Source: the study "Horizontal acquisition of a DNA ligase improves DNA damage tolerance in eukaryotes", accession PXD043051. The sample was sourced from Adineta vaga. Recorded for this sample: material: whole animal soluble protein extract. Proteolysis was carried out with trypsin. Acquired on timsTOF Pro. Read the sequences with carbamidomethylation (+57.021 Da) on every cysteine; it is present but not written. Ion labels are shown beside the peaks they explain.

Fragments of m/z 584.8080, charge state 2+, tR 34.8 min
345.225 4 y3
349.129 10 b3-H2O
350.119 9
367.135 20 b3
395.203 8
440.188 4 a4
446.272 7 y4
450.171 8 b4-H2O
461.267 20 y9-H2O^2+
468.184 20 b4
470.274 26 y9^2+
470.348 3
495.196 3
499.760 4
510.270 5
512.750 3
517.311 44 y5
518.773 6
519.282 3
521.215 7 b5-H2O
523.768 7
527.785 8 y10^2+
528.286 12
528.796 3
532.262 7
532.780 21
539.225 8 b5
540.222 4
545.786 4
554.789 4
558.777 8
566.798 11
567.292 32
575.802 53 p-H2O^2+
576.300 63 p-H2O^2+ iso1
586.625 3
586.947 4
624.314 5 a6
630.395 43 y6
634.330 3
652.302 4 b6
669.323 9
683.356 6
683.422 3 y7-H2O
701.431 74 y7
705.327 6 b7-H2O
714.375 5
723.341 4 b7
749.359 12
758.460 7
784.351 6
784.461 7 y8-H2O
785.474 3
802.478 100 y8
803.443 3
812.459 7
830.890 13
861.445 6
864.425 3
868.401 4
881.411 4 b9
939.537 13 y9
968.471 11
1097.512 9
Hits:
* NDHTALATGIR [0.99]
Modifications: none; Elemental formula: C48H81N17O17; Measured neutral mass: 1167.601 Da; Specificity: one end was not made by the enzyme; Order not shown by the fragments: I10-R11